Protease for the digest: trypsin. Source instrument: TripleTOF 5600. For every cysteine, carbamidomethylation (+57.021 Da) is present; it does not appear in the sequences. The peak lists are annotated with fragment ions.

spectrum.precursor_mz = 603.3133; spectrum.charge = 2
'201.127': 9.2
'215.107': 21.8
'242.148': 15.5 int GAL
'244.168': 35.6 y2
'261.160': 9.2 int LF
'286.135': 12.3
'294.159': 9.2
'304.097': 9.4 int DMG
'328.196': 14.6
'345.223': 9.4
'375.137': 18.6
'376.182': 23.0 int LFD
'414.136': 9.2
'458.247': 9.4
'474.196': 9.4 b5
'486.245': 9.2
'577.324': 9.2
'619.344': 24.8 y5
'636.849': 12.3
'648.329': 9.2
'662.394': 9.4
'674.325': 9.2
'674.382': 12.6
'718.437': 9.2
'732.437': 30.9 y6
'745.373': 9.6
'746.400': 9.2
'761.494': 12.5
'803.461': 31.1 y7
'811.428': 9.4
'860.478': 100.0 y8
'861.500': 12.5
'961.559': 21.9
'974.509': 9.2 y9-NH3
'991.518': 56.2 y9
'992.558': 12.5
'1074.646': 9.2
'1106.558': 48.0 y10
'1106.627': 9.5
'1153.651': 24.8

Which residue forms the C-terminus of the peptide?
Lysine, i.e. K.

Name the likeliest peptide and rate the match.
VDMGALFDLPK [0.99]